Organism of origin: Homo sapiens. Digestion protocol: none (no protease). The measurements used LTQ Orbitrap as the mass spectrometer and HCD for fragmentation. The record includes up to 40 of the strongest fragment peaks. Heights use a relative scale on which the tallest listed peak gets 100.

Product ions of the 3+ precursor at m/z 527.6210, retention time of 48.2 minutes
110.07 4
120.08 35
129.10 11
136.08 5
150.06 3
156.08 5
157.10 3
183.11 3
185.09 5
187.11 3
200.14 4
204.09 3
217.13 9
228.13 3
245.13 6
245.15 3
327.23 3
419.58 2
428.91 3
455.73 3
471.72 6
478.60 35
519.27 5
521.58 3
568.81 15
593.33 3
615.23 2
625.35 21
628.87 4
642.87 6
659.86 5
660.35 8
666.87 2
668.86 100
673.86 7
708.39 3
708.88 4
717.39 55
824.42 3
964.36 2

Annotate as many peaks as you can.
mz,ion
150.06,y1
824.42,y7
519.27,y9 2+
568.81,y10 2+
625.35,y11 2+
668.86,y12 2+
717.39,y13 2+
478.60,y13 3+
245.13,b2
666.87,b12 2+
659.86,y12-H2O 2+
660.35,y12-NH3 2+
708.39,y13-H2O 2+
708.88,y13-NH3 2+
217.13,a2
129.10,int VG-CO
157.10,int VG
185.09,int PS
110.07,imm H
120.08,imm F

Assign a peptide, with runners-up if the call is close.
FPSIVGRPRHQGVM (prob. 99%)